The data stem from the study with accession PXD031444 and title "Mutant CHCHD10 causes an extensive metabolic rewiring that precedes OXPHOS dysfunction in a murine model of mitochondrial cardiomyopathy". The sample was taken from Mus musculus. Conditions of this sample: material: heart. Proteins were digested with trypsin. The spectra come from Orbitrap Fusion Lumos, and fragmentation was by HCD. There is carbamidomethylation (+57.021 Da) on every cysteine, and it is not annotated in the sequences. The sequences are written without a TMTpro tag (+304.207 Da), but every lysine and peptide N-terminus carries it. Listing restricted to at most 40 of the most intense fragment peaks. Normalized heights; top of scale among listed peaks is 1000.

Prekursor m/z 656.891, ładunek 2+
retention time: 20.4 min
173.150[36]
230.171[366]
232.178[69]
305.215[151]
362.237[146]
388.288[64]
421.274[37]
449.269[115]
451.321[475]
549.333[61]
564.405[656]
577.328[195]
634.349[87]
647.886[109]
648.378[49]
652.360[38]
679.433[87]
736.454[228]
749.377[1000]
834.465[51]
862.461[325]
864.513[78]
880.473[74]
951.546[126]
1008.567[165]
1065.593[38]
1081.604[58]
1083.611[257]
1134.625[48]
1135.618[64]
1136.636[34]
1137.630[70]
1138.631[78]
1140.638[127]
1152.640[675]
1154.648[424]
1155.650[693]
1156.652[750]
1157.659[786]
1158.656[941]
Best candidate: GSQGDIK
Estimated probability: 0.99
Formula: C44[13C]14H99N11[15N]4O18
Calculated monoisotopic mass: 1311.7644 Da
Share of listed intensity explained: 40%
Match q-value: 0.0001
Protein match: PDZ and LIM domain protein 5 (Pdlim5, Q8CI51)
Protein positions: 227-233
Species: Mus musculus
Precursor neutral mass: 1311.767 Da
Order not shown by the fragments: none
Peaks accounted for:
y1+ 451.321
y2+ 564.405
y3+ 679.433
y4+ 736.454
y5+ 864.513
y6+ 951.546
b1+ 362.237
b2+ 449.269
b3+ 577.328
b4+ 634.349
b5+ 749.377
b6+ 862.461
a2+ 421.274
a3+ 549.333
a6+ 834.465
p-H2O++ 647.886
p-NH3++ 648.378
intact tag 305.215